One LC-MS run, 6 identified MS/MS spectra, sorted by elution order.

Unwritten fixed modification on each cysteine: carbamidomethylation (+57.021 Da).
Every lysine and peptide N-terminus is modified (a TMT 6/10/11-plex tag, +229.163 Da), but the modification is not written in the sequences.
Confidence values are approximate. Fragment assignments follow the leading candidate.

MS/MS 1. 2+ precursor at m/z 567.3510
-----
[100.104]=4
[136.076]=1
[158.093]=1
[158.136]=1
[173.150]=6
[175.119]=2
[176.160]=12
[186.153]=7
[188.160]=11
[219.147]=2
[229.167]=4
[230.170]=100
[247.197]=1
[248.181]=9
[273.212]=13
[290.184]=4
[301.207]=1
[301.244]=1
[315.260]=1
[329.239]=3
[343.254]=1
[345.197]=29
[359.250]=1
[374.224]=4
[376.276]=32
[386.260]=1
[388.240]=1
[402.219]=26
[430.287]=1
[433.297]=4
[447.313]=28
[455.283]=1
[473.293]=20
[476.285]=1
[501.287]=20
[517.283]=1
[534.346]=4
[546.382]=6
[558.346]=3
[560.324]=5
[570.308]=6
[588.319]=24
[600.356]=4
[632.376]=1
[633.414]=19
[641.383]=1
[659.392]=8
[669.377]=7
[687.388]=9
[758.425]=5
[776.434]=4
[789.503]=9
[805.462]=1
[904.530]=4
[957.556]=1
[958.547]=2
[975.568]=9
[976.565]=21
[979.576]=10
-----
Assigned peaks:
y1: 376.276
y2: 447.313
y3: 546.382
y4: 633.414
y6: 789.503
b1: 345.197
b2: 402.219
b3: 501.287
b4: 588.319
b5: 687.388
b6: 758.425
y1-NH3: 359.250
y2-NH3: 430.287
b4-H2O: 570.308
b5-H2O: 669.377
a2: 374.224
a3: 473.293
a4: 560.324
a5: 659.392
precursor-H2O(2+): 558.346
tag ion: 230.170
Proposed peptide: DGVSVAK
Est. probability: 99%
Close rivals: none
Precursor error: +1.5 ppm

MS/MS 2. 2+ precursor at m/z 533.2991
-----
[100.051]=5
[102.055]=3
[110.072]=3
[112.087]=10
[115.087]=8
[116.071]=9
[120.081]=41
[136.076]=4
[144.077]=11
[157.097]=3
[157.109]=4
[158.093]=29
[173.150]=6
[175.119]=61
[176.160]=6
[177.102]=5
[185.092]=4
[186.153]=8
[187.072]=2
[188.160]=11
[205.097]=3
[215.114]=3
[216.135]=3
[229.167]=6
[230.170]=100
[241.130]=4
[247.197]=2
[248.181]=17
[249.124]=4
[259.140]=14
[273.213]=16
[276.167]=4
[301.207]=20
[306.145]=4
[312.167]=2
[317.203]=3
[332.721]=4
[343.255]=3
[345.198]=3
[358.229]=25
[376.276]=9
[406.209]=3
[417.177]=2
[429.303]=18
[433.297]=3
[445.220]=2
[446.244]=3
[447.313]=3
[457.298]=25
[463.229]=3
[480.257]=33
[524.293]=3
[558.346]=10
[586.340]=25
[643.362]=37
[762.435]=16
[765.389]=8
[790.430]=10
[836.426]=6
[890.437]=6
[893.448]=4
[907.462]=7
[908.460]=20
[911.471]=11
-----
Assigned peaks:
y1: 175.119
y2: 276.167
y4: 480.257
y7: 765.389
b1: 301.207
b2: 358.229
b3: 457.298
b4: 586.340
b5: 643.362
b6: 790.430
y1-H2O: 157.109
y1-NH3: 158.093
y2-NH3: 259.140
y3-NH3: 406.209
y4-NH3: 463.229
a1: 273.213
a3: 429.303
a4: 558.346
a6: 762.435
precursor-H2O(2+): 524.293
internal GV: 157.097
internal GF-CO: 177.102
internal EG: 187.072
internal GF: 205.097
internal FT: 249.124
internal GFT: 306.145
Imm-E: 102.055
Imm-R-NH3: 112.087
Imm-F: 120.081
tag ion: 230.170
Proposed peptide: AGVEGFTR
Est. probability: 99%
Close rivals: none
Precursor error: +1.8 ppm

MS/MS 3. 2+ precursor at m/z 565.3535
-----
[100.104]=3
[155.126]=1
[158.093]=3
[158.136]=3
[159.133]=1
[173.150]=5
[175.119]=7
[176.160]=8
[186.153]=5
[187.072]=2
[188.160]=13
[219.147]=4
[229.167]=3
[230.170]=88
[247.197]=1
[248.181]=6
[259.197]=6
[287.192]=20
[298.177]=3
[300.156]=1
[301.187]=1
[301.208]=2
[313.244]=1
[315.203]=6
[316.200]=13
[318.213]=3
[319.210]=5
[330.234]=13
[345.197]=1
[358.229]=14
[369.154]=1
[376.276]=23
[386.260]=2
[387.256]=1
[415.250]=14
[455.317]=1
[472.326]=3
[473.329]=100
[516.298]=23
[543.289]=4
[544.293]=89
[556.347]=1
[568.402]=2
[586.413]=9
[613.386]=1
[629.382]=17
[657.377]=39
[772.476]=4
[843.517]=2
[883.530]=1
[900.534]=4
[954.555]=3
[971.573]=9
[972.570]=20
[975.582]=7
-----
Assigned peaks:
y1: 376.276
y2: 473.329
y3: 586.413
y5: 772.476
y6: 843.517
b1: 287.192
b2: 358.229
b3: 415.250
b4: 544.293
b5: 657.377
y2-H2O: 455.317
y3-H2O: 568.402
a1: 259.197
a2: 330.234
a3: 387.256
a4: 516.298
a5: 629.382
precursor-H2O(2+): 556.347
internal GE: 187.072
internal GEL: 300.156
tag ion: 230.170
Proposed peptide: GAGELPK
Est. probability: 95%
Close rivals: GAGEIPK (5%)
I/L variants: identical fragment masses.
Precursor error: +1.4 ppm

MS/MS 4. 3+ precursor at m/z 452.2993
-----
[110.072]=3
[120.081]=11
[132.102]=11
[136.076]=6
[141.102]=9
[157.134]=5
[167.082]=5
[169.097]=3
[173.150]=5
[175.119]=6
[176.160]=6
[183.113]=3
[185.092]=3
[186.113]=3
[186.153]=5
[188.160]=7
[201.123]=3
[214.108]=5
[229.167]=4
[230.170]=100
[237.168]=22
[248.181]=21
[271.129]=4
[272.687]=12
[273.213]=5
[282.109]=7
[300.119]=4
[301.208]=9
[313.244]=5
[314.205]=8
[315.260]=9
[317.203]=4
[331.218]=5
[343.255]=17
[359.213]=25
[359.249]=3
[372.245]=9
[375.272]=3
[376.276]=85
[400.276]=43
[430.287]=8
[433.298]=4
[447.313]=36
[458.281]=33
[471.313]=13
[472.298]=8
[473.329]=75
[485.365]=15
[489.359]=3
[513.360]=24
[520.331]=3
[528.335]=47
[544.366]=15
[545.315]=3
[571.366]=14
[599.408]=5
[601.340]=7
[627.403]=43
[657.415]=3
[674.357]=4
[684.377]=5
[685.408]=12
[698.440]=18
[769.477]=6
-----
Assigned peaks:
y1: 376.276
y2: 473.329
y2(2+): 237.168
b1: 301.208
b2: 372.245
b3: 471.313
b4: 528.335
b5: 627.403
b6: 698.440
b7: 769.477
y1-NH3: 359.249
a1: 273.213
a5: 599.408
tag ion: 230.170
Proposed peptide: AAVGVAALPK
Est. probability: 99%
Close rivals: none
Precursor error: +0.8 ppm

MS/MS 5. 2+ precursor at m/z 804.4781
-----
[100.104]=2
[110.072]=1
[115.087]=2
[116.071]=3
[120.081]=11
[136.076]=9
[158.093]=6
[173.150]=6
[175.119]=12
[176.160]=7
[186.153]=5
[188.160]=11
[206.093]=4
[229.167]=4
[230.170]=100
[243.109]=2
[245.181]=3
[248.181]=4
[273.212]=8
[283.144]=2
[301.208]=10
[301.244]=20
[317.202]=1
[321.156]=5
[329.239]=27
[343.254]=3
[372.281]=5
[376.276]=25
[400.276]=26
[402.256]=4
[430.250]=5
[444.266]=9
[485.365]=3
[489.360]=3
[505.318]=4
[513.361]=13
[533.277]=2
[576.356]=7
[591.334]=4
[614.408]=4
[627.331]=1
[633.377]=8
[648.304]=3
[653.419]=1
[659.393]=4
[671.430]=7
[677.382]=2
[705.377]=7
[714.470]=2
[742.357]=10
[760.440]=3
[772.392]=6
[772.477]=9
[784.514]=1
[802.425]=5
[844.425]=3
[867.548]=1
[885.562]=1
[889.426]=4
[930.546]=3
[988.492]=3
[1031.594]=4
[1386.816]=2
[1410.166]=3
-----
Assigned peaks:
y1: 376.276
y2: 505.318
y3: 576.356
b1: 329.239
b2: 400.276
b3: 513.361
b4: 614.408
b5: 671.430
b6: 784.514
b7: 885.562
y4-CH4SO: 659.393
y4-H2O: 705.377
y5-CH4SO: 760.440
y7-CH4SO: 930.546
y8-CH4SO: 1031.594
b5-H2O: 653.419
b7-H2O: 867.548
a1: 301.244
a2: 372.281
a3: 485.365
precursor-CH4SO(2+): 772.477
tag ion: 230.170
Proposed peptide: VALTGLTM[Oxidation]AEK
Est. probability: 99%
Close rivals: none
Precursor error: +2.9 ppm

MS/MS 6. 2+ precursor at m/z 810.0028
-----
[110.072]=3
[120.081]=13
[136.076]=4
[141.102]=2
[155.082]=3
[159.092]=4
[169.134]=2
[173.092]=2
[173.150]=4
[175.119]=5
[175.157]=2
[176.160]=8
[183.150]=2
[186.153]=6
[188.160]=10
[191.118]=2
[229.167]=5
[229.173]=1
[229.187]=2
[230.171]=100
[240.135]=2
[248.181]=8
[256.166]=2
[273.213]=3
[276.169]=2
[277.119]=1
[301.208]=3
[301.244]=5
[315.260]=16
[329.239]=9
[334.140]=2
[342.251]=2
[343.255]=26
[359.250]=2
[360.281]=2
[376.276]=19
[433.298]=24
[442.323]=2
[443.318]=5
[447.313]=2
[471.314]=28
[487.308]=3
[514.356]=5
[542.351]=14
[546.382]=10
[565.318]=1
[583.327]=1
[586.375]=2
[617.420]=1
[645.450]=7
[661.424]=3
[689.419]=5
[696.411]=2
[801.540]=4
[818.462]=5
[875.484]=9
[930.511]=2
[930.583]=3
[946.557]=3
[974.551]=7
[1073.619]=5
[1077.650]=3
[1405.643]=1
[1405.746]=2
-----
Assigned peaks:
y1: 376.276
y2: 433.298
y3: 546.382
y4: 645.450
y6: 801.540
y7: 930.583
y8: 1077.650
b1: 343.255
b2: 471.314
b3: 542.351
b4: 689.419
b5: 818.462
b6: 875.484
b7: 974.551
b8: 1073.619
y1-NH3: 359.250
a1: 315.260
a2: 443.318
a3: 514.356
a4: 661.424
a7: 946.557
internal GVV: 256.166
internal FE: 277.119
internal FEG: 334.140
Imm-F: 120.081
tag ion: 230.171
Proposed peptide: LQAFEGVVIGK
Est. probability: 99%
Close rivals: none
Precursor error: +3.1 ppm

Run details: Digestion was done with trypsin. The fragmentation method was HCD, and the measurements were made on Q Exactive HF.